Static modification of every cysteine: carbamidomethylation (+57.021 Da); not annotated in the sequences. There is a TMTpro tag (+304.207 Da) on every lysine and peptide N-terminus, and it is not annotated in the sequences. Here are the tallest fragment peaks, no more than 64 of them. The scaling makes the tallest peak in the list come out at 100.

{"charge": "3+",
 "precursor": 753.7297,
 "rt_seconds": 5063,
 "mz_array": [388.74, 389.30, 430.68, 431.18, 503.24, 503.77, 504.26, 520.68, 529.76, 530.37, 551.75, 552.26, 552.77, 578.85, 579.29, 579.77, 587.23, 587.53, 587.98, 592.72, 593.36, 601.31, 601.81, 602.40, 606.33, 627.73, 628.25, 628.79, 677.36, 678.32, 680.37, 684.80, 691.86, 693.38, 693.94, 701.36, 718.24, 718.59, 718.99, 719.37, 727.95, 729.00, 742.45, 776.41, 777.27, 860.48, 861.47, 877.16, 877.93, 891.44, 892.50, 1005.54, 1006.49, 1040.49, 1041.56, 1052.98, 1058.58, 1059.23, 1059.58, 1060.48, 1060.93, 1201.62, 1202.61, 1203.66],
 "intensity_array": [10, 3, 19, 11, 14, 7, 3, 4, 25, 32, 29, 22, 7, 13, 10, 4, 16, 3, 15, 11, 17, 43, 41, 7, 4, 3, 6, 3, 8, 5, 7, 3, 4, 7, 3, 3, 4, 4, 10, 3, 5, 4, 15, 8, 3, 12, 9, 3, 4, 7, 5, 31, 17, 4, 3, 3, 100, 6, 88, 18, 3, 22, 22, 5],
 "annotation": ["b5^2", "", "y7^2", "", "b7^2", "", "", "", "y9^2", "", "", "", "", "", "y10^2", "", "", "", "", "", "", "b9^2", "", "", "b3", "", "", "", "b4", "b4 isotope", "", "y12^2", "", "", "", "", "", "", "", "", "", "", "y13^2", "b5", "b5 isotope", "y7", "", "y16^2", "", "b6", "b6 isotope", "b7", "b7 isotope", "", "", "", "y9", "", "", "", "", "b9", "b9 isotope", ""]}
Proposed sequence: SDVAVDNPVPTPPFWGTR (prob. 99%)
Mods: only the fixed ones
Chemical formula: C97[13C]7H156N24[15N]2O30
Calculated monoisotopic mass: 2258.1656 Da
Precursor mass error: +0.7 ppm
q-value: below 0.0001

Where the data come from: Source species: Streptomyces formicae. Sample details: material: whole-cell biomass; medium: SFM agar; time: 5 days growth. Cleavage enzyme: trypsin. Fragment spectra were generated by CID and measured on Orbitrap Eclipse. MS2 resolution: low (0.5 m/z tolerance).